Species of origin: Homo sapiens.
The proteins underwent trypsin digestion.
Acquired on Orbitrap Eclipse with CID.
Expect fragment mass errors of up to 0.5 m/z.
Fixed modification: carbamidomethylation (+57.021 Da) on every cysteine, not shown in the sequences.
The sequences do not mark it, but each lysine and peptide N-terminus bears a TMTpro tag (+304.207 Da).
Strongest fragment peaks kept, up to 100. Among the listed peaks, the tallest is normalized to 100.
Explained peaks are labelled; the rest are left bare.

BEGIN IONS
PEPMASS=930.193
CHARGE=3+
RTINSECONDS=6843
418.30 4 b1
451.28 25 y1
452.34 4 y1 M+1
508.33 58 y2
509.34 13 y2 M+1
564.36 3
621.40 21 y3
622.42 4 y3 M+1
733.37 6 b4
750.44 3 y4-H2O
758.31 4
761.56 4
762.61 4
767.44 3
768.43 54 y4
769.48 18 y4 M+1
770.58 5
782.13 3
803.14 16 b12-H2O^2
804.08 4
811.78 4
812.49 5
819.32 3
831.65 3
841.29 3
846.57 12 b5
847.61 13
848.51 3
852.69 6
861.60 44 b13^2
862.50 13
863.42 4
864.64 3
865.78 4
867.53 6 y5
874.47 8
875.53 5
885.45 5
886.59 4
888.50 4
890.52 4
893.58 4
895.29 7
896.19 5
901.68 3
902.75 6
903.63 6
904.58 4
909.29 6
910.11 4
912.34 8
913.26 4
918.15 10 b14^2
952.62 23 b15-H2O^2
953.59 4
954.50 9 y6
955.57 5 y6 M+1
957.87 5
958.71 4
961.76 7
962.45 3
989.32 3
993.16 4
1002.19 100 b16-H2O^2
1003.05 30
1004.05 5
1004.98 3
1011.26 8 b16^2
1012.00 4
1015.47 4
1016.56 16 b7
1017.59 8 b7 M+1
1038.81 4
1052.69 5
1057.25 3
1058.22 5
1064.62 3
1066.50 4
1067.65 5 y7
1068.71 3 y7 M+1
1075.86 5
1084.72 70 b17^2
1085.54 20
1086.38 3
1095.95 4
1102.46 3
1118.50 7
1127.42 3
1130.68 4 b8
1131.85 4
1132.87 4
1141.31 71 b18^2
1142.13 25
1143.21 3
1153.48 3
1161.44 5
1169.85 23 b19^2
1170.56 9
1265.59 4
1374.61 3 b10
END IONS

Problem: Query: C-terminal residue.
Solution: K (lysine).

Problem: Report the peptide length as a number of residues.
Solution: 20 residues in total.

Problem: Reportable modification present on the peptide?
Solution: Yes, the peptide has oxidation on M12.

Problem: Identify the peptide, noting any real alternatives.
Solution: LSEVLGLNDETM[Oxidation]VLSVFIGK
Certainty: 0.99
Other possibilities: nothing close

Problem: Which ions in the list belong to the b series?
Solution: b1, b4, b5, b7, b8, b10, b13, b14, b16, b17, b18 and b19.

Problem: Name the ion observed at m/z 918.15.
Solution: Identity of m/z 918.15: b14^2 - the first 14 residues (LSEVLGLNDETMVL), charge 2+.